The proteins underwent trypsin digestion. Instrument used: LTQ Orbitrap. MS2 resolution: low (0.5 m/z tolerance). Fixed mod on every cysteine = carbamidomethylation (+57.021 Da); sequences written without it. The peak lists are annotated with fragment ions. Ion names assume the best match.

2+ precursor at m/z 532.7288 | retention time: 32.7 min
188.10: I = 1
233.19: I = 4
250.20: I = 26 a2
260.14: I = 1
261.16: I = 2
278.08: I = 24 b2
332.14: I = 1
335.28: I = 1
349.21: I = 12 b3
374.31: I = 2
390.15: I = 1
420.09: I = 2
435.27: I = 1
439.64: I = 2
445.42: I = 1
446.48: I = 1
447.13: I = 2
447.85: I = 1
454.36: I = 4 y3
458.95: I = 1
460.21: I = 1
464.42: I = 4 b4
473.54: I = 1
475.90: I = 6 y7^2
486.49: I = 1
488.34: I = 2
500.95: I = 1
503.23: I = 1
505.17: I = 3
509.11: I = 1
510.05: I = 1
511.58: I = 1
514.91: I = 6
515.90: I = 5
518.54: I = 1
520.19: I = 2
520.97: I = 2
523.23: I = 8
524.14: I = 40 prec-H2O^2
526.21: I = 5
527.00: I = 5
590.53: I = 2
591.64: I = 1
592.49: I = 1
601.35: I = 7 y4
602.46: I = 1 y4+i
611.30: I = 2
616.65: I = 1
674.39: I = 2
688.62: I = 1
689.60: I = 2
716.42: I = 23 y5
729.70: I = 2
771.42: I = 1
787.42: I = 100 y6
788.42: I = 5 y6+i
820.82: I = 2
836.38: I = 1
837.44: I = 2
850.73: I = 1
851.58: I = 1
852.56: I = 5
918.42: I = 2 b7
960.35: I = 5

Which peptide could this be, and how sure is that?
NYADFCFK (99%)

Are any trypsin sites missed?
No, none.

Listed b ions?
b2, b3, b4 and b7.